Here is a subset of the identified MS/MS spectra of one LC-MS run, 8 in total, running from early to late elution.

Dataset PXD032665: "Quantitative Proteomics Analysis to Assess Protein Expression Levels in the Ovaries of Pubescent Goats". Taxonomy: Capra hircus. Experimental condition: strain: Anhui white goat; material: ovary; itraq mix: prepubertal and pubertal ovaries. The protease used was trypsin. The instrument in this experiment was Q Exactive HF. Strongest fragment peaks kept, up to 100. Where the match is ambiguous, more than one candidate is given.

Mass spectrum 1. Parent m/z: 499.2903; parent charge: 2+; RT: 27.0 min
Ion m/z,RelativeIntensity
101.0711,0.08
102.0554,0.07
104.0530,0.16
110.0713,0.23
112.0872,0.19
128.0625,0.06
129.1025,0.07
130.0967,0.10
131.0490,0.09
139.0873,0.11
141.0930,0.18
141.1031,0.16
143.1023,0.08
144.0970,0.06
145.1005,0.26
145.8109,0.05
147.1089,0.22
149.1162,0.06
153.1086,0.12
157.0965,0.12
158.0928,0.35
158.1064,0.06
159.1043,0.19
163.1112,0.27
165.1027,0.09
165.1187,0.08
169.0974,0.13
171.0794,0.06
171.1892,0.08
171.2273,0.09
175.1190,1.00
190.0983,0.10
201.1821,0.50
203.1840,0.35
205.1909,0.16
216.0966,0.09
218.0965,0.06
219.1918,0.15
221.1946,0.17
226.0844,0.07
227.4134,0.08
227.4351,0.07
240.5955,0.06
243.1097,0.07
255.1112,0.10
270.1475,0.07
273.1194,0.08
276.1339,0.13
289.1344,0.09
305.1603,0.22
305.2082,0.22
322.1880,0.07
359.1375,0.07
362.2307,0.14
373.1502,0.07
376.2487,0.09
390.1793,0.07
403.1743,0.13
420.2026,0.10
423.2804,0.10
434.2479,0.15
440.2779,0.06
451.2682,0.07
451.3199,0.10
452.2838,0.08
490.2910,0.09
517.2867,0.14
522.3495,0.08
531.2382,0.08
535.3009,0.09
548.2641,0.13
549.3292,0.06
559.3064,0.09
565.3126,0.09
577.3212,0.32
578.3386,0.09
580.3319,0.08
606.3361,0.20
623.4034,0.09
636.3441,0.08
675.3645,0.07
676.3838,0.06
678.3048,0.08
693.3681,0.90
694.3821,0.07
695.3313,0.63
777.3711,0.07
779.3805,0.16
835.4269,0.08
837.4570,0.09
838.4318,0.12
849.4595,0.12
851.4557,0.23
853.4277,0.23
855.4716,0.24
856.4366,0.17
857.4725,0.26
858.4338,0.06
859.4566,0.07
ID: [iTRAQ8plex]-GAGSVFR [0.98]
Modified residues: an iTRAQ 8-plex tag on the N-terminus | Theoretical neutral mass: 996.5659 Da | Mass error: +0.1 ppm | Bonds covered: 6 of 6 | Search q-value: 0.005 | Observed mass: 996.566 Da
Fragment ions:
mz,ion
112.09,imm R-NH3
158.09,y_1-NH3
175.12,y_1
305.16,y_2-NH3
322.19,y_2
362.23,b_1
490.29,b_3
549.33,a_4
559.31,b_4-H2O
565.31,y_5
577.32,b_4
636.34,y_6
676.38,b_5

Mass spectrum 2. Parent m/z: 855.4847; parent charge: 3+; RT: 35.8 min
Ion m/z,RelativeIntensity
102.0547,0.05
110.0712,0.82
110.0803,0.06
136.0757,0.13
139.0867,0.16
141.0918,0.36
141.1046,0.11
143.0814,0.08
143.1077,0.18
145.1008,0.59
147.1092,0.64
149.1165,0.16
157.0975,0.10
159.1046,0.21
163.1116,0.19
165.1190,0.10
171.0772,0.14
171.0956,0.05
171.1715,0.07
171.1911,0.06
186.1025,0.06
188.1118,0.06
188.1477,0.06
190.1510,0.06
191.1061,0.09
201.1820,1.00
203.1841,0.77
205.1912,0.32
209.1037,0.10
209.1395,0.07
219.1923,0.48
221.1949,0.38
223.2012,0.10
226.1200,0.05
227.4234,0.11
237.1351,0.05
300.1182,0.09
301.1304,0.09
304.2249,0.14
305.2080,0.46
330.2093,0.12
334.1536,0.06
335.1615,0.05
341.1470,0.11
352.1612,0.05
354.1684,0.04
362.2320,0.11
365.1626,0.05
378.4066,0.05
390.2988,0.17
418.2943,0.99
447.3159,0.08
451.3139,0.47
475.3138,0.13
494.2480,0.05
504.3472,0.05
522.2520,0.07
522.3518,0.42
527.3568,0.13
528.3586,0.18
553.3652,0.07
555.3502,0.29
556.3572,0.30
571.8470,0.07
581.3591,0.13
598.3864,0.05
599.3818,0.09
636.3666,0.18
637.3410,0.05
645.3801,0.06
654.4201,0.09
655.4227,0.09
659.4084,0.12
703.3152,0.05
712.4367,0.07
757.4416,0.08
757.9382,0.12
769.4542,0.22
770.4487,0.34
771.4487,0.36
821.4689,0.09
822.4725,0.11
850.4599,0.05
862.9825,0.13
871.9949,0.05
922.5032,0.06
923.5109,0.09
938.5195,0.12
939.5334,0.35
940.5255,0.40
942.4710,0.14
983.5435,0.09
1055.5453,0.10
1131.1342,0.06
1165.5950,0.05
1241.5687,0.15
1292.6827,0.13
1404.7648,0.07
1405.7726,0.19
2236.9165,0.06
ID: [iTRAQ8plex]-LYK[iTRAQ8plex]EELEQTYHAK[iTRAQ8plex] [0.99]
Modified residues: an iTRAQ 8-plex tag on the N-terminus, an iTRAQ 8-plex tag on K3 and an iTRAQ 8-plex tag on K13 | Theoretical neutral mass: 2563.4414 Da | Mass error: -3.6 ppm | Bonds covered: 10 of 12 | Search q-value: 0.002 | Observed mass: 2563.432 Da
Fragment ions:
mz,ion
102.05,imm E
110.07,imm H
136.08,imm Y
305.21,cleaved tag
330.21,y_3++
390.30,a_1
418.29,b_1
451.31,y_1
522.35,y_2
553.37,a_2
571.85,b_4++
581.36,b_2
636.37,b_5++
659.41,y_3
757.44,b_7++
757.94,b_7++ iso1
821.47,b_8++
822.47,y_4
862.98,b_9-H2O++
871.99,b_9++
923.51,y_5
983.54,y_11-H2O++
1404.76,y_9-H2O

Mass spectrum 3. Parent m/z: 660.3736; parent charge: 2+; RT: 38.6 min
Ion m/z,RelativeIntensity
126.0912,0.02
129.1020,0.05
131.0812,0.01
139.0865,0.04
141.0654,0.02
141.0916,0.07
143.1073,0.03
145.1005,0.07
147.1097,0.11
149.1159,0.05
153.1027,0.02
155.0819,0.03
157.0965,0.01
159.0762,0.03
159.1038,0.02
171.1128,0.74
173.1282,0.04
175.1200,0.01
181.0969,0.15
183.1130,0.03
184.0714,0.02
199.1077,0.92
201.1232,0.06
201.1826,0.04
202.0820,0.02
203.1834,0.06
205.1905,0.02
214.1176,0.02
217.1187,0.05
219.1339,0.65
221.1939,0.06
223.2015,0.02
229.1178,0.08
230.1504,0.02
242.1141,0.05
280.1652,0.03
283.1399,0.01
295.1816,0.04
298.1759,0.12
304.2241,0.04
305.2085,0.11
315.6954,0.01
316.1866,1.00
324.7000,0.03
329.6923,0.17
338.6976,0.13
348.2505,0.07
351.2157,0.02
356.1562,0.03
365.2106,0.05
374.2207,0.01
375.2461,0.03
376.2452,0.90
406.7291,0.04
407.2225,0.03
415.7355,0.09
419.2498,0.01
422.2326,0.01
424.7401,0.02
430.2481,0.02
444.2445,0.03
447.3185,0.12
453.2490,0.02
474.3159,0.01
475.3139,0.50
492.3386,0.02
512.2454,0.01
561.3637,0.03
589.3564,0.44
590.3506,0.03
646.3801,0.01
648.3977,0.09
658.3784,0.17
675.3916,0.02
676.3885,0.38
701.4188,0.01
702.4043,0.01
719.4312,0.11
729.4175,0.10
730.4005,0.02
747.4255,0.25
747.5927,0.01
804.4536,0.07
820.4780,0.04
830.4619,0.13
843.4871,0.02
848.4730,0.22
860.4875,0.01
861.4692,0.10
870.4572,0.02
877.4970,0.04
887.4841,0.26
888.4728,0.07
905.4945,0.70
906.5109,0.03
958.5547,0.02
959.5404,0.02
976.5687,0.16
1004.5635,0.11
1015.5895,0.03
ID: [iTRAQ8plex]-AVNSATGVPTV [0.99]
Modified residues: an iTRAQ 8-plex tag on the N-terminus | Theoretical neutral mass: 1318.7399 Da | Mass error: -5.5 ppm | Bonds covered: 9 of 10 | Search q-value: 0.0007 | Observed mass: 1318.733 Da
Fragment ions:
mz,ion
129.10,GV-CO internal
131.08,SA-CO internal
141.07,SA-H2O internal
157.10,GV internal
159.08,SA internal
171.11,PT-CO internal
181.10,PT-H2O internal
184.07,NS-H2O internal
199.11,PT internal
201.12,y_2-H2O
202.08,NS internal
214.12,VN internal
219.13,y_2
298.18,y_3-H2O
305.21,cleaved tag
316.19,y_3
348.25,a_1
376.25,b_1
447.32,a_2
475.31,b_2
561.36,a_3
589.36,b_3
648.40,a_4
658.38,b_4-H2O
676.39,b_4
719.43,a_5
729.42,b_5-H2O
730.40,b_5-NH3
747.43,b_5
820.48,a_6
830.46,b_6-H2O
848.47,b_6
877.50,a_7
887.48,b_7-H2O
888.47,b_7-NH3
905.49,b_7
976.57,a_8
1004.56,b_8

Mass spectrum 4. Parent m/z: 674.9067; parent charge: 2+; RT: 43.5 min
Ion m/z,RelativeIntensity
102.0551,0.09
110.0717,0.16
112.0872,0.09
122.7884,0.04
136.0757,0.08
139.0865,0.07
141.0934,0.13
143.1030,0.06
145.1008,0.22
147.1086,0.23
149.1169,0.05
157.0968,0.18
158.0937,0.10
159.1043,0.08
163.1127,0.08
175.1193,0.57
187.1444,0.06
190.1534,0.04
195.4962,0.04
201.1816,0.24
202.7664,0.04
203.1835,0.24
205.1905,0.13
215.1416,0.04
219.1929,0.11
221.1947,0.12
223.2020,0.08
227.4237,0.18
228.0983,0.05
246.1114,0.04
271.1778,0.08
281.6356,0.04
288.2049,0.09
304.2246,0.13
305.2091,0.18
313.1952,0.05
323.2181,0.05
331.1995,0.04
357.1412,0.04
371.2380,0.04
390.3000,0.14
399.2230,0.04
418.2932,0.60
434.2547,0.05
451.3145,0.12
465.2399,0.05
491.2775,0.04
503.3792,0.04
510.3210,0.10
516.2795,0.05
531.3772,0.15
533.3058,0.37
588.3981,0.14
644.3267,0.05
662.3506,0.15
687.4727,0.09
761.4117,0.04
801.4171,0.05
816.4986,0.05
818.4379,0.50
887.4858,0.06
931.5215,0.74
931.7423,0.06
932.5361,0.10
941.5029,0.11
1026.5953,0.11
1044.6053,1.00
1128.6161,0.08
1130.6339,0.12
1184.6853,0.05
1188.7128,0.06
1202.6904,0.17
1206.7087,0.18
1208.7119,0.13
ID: [iTRAQ8plex]-LLGVEGSTLR [0.99]
Modified residues: an iTRAQ 8-plex tag on the N-terminus | Theoretical neutral mass: 1347.8029 Da | Mass error: -3.0 ppm | Bonds covered: 7 of 9 | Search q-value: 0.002 | Observed mass: 1347.799 Da
Fragment ions:
mz,ion
102.06,imm E
112.09,imm R-NH3
158.09,y_1-NH3
175.12,y_1
271.18,y_2-NH3
288.20,y_2
371.24,y_3-H2O
390.30,a_1
399.22,LGVE internal
418.29,b_1
503.38,a_2
516.28,y_5-NH3
531.38,b_2
533.31,y_5
588.40,b_3
644.33,y_6-H2O
662.35,y_6
687.47,b_4
761.41,y_7
801.42,y_8-NH3
816.50,b_5
818.44,y_8
931.52,y_9

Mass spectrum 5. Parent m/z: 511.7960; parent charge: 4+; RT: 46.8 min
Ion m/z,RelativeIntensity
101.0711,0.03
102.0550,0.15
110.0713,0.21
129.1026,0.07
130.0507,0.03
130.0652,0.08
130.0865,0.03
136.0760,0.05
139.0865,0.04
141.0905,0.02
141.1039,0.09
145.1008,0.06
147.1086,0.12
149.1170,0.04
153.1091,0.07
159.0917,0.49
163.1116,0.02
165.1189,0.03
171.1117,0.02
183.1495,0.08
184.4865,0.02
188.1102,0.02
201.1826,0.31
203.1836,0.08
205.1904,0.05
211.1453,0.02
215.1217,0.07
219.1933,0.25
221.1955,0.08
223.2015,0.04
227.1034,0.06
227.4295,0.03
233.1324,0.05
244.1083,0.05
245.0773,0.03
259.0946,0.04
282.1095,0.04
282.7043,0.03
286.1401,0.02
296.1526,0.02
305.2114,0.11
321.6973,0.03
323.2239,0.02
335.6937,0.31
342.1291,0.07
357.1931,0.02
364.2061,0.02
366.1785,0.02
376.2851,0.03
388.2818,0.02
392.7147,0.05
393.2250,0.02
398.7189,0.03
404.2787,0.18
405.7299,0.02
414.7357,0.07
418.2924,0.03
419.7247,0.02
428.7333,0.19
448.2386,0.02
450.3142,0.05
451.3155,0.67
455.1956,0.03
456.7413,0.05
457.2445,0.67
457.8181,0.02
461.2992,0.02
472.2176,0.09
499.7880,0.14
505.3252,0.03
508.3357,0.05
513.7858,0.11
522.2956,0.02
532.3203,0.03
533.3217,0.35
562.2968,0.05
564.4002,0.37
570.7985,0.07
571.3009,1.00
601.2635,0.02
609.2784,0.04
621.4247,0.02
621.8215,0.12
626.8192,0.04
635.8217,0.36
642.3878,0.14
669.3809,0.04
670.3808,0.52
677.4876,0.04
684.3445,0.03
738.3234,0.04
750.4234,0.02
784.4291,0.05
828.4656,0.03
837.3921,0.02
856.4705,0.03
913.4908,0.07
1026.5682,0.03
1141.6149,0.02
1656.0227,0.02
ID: [iTRAQ8plex]-VEHWGLDEPLLK[iTRAQ8plex] [0.99]
Modified residues: an iTRAQ 8-plex tag on the N-terminus and an iTRAQ 8-plex tag on K12 | Theoretical neutral mass: 2043.1614 Da | Mass error: -3.2 ppm | Bonds covered: 11 of 11 | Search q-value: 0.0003 | Observed mass: 2043.155 Da
Fragment ions:
mz,ion
102.06,imm E
110.07,imm H
159.09,imm W
171.11,GL internal
183.15,PL-CO internal
211.15,PL internal
227.10,EP internal
244.11,WG internal
245.08,DE internal
282.70,y_2++
286.14,GLD internal
305.21,cleaved tag
335.69,b_3++
342.13,DEP internal
357.19,WGL internal
376.29,a_1
404.28,b_1
419.72,b_4-H2O++
428.73,b_4++
448.24,b_5-H2O++
451.32,y_1
457.24,b_5++
472.22,WGLD internal
505.33,a_2
513.79,b_6++
533.32,b_2
562.30,b_7-H2O++
564.40,y_2
571.30,b_7++
626.82,b_8-H2O++
635.82,b_8++
642.39,a_3
670.38,b_3
677.49,y_3
684.34,b_9++
828.47,a_4
856.47,b_4
913.49,b_5
1026.57,b_6

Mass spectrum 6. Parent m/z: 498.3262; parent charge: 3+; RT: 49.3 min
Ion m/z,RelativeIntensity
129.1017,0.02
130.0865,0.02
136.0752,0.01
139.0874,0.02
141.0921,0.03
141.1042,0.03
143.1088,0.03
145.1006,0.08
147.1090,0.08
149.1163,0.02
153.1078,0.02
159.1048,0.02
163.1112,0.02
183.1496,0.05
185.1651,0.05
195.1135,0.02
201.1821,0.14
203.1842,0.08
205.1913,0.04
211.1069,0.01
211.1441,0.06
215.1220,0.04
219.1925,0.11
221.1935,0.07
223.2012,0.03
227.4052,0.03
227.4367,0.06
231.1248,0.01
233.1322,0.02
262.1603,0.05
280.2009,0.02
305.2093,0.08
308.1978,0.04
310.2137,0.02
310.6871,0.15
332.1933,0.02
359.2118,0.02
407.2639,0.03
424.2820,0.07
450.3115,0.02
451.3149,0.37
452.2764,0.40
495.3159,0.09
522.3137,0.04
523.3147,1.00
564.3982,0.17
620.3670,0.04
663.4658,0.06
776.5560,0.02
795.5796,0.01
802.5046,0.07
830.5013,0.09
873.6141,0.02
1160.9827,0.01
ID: [iTRAQ8plex]-FAPPLVIK[iTRAQ8plex] [0.99]
Modified residues: an iTRAQ 8-plex tag on the N-terminus and an iTRAQ 8-plex tag on K8 | Theoretical neutral mass: 1491.9638 Da | Mass error: -4.7 ppm | Bonds covered: 7 of 7 | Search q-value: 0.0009 | Observed mass: 1491.957 Da
Fragment ions:
mz,ion
183.15,PL-CO internal
195.11,PP internal
211.14,PL internal
305.21,cleaved tag
407.26,PPLV internal
424.28,a_1
451.31,y_1
452.28,b_1
495.32,a_2
523.31,b_2
564.40,y_2
620.37,b_3
663.47,y_3
776.56,y_4
802.50,a_5
830.50,b_5

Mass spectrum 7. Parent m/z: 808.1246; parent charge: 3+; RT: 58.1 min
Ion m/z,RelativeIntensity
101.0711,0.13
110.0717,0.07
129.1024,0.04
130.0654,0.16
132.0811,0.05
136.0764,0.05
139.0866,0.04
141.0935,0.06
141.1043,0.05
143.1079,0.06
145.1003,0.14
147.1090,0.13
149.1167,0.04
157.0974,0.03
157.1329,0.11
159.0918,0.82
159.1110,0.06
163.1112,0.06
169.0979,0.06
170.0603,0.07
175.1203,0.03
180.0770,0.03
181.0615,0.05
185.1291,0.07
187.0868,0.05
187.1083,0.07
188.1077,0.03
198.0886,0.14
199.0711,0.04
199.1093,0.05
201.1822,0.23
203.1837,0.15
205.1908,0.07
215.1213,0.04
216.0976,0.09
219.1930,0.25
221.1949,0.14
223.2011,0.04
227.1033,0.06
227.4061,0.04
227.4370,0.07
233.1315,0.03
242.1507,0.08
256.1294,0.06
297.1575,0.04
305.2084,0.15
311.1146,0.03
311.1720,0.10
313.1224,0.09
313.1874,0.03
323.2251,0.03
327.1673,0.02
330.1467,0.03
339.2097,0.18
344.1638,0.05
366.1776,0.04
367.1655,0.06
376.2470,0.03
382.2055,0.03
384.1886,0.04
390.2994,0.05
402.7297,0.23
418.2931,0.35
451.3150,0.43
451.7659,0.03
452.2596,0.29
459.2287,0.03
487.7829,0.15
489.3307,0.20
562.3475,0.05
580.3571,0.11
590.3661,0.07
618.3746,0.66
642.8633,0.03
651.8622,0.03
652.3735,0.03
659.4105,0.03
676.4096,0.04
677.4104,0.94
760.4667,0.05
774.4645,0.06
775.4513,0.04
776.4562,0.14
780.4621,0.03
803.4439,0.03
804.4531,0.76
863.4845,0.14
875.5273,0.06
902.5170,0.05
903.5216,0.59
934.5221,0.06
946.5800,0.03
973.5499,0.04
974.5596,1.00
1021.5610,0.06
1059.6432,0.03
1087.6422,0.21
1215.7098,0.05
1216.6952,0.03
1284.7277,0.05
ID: [iTRAQ8plex]-LAEWVAIQSVSAWPEK[iTRAQ8plex] [0.99]
Modified residues: an iTRAQ 8-plex tag on the N-terminus and an iTRAQ 8-plex tag on K16 | Theoretical neutral mass: 2421.3518 Da | Mass error: +0.1 ppm | Bonds covered: 14 of 15 | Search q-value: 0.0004 | Observed mass: 2421.352 Da
Fragment ions:
mz,ion
101.07,imm Q
157.13,AI-CO internal
159.09,imm W
159.11,SV-CO internal
169.10,SV-H2O internal
185.13,AI internal
187.11,SV internal
198.09,QS-H2O internal
216.10,QS internal
227.10,PE internal
242.15,IQ internal
313.19,AIQ internal
339.21,y_3++
390.30,a_1
418.29,b_1
451.32,y_1
489.33,b_2
562.35,y_2-H2O
580.36,y_2
618.37,b_3
659.41,y_3-H2O
677.41,y_3
776.46,a_4
804.45,b_4
863.48,y_4
875.53,a_5
903.52,b_5
934.52,y_5
974.56,b_6
1021.56,y_6
1059.64,a_7
1087.64,b_7
1215.71,b_8
1284.73,b_9-H2O

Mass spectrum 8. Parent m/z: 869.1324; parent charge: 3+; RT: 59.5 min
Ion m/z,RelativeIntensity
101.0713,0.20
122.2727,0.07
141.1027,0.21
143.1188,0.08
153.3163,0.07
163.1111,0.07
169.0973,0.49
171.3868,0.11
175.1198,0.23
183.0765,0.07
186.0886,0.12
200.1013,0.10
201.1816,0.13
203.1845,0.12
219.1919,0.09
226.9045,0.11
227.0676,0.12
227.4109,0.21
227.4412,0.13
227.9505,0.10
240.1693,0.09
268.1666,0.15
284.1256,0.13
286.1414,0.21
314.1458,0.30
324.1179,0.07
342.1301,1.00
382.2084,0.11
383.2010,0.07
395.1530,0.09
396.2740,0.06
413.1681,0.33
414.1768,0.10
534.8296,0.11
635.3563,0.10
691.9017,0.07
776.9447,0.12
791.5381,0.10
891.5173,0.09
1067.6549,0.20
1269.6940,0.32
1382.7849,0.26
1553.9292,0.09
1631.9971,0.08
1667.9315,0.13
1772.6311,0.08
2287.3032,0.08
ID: [Acetyl]-SDPAVNAQLDGIISDFEALK[iTRAQ8plex]R [0.90]
Modified residues: acetylation on the N-terminus and an iTRAQ 8-plex tag on K20 | Theoretical neutral mass: 2604.3702 Da | Mass error: +2.0 ppm | Bonds covered: 9 of 20 | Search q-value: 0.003 | Observed mass: 2604.375 Da
Fragment ions:
mz,ion
101.07,imm Q
141.10,PA-CO internal
169.10,PA internal
175.12,y_1
186.09,NA internal
200.10,AQ internal
227.07,b_2-H2O
268.17,PAV internal
284.13,DPA internal
286.14,LDG internal
314.15,NAQ internal
324.12,b_3-H2O
342.13,b_3
382.21,PAVN internal
395.15,b_4-H2O
396.27,y_4++
413.17,b_4
635.36,y_8++
691.90,y_9++
776.94,y_11++
791.54,y_4
1067.65,y_6
1269.69,y_8
1382.78,y_9
1667.93,y_12